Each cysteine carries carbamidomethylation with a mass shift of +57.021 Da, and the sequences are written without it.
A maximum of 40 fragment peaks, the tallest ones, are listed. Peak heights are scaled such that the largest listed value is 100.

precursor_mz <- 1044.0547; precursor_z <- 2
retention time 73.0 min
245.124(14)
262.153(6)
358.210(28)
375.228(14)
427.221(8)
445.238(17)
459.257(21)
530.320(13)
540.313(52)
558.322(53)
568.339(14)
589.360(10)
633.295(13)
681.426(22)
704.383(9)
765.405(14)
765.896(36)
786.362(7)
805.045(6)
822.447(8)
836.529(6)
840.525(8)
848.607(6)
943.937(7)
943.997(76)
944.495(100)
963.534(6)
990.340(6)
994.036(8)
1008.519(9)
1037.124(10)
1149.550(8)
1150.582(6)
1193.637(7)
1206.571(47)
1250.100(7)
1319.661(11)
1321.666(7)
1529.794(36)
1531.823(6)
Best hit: TVPFLPLLGGCIDDTILSR (99%)
Error: -8.8 ppm
Intensity explained: 70%
Bond coverage: 10 of 18
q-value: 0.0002
Protein match: Large ribosomal subunit protein uL10m (MRPL10, Q7Z7H8)
Organism: Homo sapiens
Neutral mass: 2086.095 Da
Order taken from the database: T1-V2, P3-F4, P6-L7, G10-D13, T15-I16, S18-R19
Fragment ions:
245.124(14) (y2-NH3)
262.153(6) (y2)
358.210(28) (y3-NH3)
375.228(14) (y3)
427.221(8) (n/a)
445.238(17) (b4)
459.257(21) (n/a)
530.320(13) (n/a)
540.313(52) (b5-H2O)
558.322(53) (b5)
568.339(14) (n/a)
589.360(10) (y5)
633.295(13) (n/a)
681.426(22) (int(PFLPLL))
704.383(9) (y6)
765.405(14) (y14²⁺)
765.896(36) (n/a)
786.362(7) (n/a)
805.045(6) (n/a)
822.447(8) (n/a)
836.529(6) (n/a)
840.525(8) (n/a)
848.607(6) (n/a)
943.937(7) (n/a)
943.997(76) (y17²⁺)
944.495(100) (y17²⁺ 13C)
963.534(6) (n/a)
990.340(6) (n/a)
994.036(8) (n/a)
1008.519(9) (n/a)
1037.124(10) (n/a)
1149.550(8) (y10)
1150.582(6) (n/a)
1193.637(7) (n/a)
1206.571(47) (y11)
1250.100(7) (n/a)
1319.661(11) (y12)
1321.666(7) (n/a)
1529.794(36) (y14)
1531.823(6) (n/a)

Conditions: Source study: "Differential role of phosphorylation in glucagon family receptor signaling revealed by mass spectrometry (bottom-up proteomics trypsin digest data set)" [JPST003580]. The sample under study is from Homo sapiens. Recorded for this sample: strain: FreeStyle 293-F; material: cells; treatment: vehicle (DMSO); time: 10 min. Proteolysis: trypsin.